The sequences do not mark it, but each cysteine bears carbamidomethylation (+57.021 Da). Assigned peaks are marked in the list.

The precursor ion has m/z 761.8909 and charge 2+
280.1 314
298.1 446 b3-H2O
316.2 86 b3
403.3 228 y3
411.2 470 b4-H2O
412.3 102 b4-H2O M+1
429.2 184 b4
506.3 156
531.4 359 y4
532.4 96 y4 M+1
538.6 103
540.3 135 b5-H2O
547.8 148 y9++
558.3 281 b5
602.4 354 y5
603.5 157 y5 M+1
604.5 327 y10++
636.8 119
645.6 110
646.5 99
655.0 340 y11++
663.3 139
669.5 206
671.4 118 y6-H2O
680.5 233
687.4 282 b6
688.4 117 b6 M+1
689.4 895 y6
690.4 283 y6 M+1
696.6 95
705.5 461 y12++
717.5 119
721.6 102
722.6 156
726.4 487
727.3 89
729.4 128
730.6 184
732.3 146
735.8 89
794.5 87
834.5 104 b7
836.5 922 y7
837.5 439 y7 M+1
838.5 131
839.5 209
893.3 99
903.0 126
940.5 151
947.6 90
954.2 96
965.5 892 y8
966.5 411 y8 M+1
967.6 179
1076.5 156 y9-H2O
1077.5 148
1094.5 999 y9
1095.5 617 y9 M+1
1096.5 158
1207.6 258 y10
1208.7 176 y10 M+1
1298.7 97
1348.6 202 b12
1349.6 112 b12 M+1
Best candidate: (ac)-ATTLEEFSAKLDR
Confidence: firm, 99%
Next best: none close
Formula: C66H107N17O24
Intensity explained: 71%
Backbone bonds with an ion: 11 of 12
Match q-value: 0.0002
Neutral mass: 1521.767 Da

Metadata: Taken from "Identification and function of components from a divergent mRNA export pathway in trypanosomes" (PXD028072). Sample: Trypanosoma cruzi Dm28c. Sample details: strain: Dm28c; genotype: wild type. Protein digestion was performed with trypsin. Recorded on LTQ Orbitrap XL ETD. Expect fragment mass errors of up to 0.5 m/z.